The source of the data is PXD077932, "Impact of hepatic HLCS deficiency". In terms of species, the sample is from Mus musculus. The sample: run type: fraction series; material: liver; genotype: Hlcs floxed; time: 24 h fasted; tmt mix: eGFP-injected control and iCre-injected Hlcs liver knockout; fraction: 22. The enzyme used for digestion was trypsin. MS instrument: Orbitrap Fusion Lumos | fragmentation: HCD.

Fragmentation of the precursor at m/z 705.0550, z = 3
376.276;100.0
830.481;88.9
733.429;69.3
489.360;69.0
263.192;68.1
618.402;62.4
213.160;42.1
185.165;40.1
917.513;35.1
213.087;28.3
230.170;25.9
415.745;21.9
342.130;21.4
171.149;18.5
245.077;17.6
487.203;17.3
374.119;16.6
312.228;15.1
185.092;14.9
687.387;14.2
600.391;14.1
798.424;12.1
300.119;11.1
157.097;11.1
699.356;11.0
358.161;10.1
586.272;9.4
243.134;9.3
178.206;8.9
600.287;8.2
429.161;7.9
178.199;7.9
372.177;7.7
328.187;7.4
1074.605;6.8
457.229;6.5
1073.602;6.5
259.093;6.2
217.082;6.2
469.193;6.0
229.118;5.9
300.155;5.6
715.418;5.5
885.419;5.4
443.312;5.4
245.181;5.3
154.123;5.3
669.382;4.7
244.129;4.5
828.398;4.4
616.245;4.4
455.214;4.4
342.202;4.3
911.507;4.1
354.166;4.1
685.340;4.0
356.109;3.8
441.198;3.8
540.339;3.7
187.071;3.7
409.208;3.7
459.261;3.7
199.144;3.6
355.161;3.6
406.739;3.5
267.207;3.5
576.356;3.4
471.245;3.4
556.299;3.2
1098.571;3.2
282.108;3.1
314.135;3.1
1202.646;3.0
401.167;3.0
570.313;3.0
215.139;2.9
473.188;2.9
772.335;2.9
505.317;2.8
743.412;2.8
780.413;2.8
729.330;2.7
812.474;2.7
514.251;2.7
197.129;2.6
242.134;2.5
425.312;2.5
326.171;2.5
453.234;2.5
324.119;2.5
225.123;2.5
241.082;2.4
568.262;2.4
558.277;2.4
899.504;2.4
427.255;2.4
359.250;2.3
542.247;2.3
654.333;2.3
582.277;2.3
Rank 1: LVVLDEELEGVSPDELK[+229.1629]
Estimated probability: 0.99
Lower-ranked matches: none found
Calculated mass: 2112.1405 Da; Precursor mass error: +1.3 ppm; Share of listed intensity explained: 79%; Cleavages seen: 14 of 16; Precursor neutral mass: 2112.143 Da; Order not fixed by the main ion series: L1-V2, G10-V11
Fragment assignments:
y1+: 376.276
y5+: 830.481
y4+: 733.429
y2+: 489.360
y3+: 618.402
b2+: 213.160
a2+: 185.165
y6+: 917.513
PD internal: 213.087
whole tag: 230.170
y5++: 415.745
PDE internal: 342.130
VV-CO internal: 171.149
DE internal: 245.077
LDEE internal: 487.203
DEE internal: 374.119
b3+: 312.228
SP internal: 185.092
y3-H2O+: 600.391
b7+: 798.424
SPD internal: 300.119
GV internal: 157.097
LDE internal: 358.161
EL internal: 243.134
SPDE internal: 429.161
EEL internal: 372.177
VLD internal: 328.187
y8+ 13C: 1074.605
VLDE internal: 457.229
y8+: 1073.602
EE internal: 259.093
DE-CO internal: 217.082
LD internal: 229.118
LEG internal: 300.155
y4-H2O+: 715.418
y2++: 245.181
b6+: 669.382
GVS internal: 244.129
PDEL internal: 455.214
b8+: 911.507
EEL-H2O internal: 354.166
DEE-H2O internal: 356.109
b5+: 540.339
EG internal: 187.071
y6++: 459.261
VV internal: 199.144
y5-H2O++: 406.739
SPD-H2O internal: 282.108
y9+: 1202.646
EL-CO internal: 215.139
b7-H2O+: 780.413
y5-H2O+: 812.474
b4+: 425.312
PDE-H2O internal: 324.119
EL-H2O internal: 225.123
EE-H2O internal: 241.082
y6-H2O+: 899.504
VVLD internal: 427.255
y1-NH3+: 359.250